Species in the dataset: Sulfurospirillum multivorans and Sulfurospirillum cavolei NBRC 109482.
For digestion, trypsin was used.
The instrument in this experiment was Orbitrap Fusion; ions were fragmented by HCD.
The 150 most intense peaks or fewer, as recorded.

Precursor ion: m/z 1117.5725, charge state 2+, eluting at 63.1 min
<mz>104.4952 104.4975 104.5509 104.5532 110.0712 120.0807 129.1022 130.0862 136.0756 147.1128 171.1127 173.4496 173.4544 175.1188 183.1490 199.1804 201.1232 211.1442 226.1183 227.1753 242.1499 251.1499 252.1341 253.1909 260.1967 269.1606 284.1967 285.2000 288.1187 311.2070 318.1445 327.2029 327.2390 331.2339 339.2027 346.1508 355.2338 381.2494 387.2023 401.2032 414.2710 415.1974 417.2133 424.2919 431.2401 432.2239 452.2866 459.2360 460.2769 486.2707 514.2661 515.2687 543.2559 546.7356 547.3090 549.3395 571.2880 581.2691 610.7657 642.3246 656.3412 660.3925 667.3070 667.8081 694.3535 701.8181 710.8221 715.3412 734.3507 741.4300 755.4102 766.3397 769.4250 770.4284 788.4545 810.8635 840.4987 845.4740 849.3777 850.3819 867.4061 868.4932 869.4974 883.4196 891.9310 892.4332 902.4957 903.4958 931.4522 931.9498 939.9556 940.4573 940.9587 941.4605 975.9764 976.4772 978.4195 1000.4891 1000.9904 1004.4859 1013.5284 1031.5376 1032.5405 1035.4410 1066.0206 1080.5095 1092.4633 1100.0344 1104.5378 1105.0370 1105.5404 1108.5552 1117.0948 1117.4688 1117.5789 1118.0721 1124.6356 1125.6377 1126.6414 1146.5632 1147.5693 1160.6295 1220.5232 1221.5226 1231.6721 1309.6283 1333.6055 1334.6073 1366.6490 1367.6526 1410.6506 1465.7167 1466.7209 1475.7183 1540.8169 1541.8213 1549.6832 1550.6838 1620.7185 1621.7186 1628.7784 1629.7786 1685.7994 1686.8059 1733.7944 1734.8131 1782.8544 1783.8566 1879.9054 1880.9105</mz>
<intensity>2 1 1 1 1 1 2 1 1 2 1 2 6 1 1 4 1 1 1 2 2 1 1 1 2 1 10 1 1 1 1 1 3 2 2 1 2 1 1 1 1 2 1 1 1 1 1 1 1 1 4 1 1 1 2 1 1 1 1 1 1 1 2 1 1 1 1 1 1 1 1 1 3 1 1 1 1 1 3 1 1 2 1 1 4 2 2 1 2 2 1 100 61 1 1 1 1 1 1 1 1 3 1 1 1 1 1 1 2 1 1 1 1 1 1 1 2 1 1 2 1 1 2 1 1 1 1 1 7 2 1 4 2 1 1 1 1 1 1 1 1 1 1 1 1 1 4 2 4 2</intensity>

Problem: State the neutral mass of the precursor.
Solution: 2233.130 Da, which is the difference m/z − 1.00728 multiplied by 2.

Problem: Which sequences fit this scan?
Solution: LIGAPPGYVGYDEGGQLSEAIK, high, 99%

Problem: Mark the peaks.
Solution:
147.1128 y1
260.1967 y2
331.2339 y3
460.2769 y4
547.3090 y5
660.3925 y6
788.4545 y7
845.4740 y8
902.4957 y9
1031.5376 y10
1146.5632 y11
1309.6283 y12
1366.6490 y13
1465.7167 y14
1628.7784 y15
1685.7994 y16
1782.8544 y17
891.9310 y17^2+
1879.9054 y18
940.4573 y18^2+
975.9764 y19^2+
1004.4859 y20^2+
227.1753 b2
284.1967 b3
355.2338 b4
452.2866 b5
549.3395 b6
769.4250 b8
868.4932 b9
129.1022 y1-H2O
130.0862 y1-NH3
1013.5284 y10-H2O
883.4196 y17-NH3^2+
931.4522 y18-H2O^2+
199.1804 a2
327.2390 a4
424.2919 a5
741.4300 a8
840.4987 a9
1108.5552 prec-H2O^2+
171.1127 int IG
201.1232 int LS
226.1183 int GAP
242.1499 int QL
252.1341 int PPG
288.1187 int SEA
318.1445 int PGY
339.2027 int IGAP
401.2032 int LSEA
415.1974 int PPGY
417.2133 int PGYV
514.2661 int PPGYV
571.2880 int PPGYVG
136.0756 imm Y
285.2000 b3 iso1
515.2687 int PPGYV iso1
770.4284 b8 iso1
869.4974 b9 iso1
892.4332 y17^2+ iso1
903.4958 y9 iso1
931.9498 y18-H2O^2+ iso1
940.9587 y18^2+ iso1
941.4605 y18^2+ iso2
976.4772 y19^2+ iso1
1032.5405 y10 iso1
1147.5693 y11 iso1
1367.6526 y13 iso1
1466.7209 y14 iso1
1629.7786 y15 iso1
1686.8059 y16 iso1
1783.8566 y17 iso1
1880.9105 y18 iso1

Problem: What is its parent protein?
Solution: Chaperone protein ClpB (clpA, A0A2D3W884, Sulfurospirillum cavolei), residues 521 to 542; it is shared, with other genes numbering 1.